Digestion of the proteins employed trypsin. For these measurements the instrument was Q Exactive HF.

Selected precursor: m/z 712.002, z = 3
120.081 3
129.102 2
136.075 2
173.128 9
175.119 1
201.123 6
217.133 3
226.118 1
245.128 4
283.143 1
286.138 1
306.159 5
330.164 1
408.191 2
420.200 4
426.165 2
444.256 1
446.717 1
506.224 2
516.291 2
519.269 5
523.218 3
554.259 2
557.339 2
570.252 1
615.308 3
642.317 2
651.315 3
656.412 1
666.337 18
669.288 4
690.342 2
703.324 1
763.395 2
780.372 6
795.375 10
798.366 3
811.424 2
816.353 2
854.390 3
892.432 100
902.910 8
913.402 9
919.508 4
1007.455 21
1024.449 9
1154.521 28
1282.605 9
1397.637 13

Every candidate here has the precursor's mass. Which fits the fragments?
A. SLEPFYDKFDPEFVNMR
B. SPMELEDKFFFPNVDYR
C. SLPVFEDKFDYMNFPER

A - SLEPFYDKFDPEFVNMR. The b and y ions that match come to 16 for A, 1 for B and 2 for C.

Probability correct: 99%
Annotated peaks: Imm-F 120.081 | Imm-Y 136.075 | a2 173.128 | y1 175.119 | b2 201.123 | PF-28 internal 217.133 | PF internal 245.128 | y2 306.159 | b3 330.164 | PFY internal 408.191 | y3 420.200 | FYD internal 426.165 | y7(2+) 446.717 | DKFD internal 506.224 | y4 519.269 | PFYD internal 523.218 | FYDK internal 554.259 | y5 666.337 | y6 795.375 | y13(2+) 854.390 | y7 892.432 | y14(2+) 902.910 | y8 1007.455 | y9 1154.521 | y10 1282.605 | y11 1397.637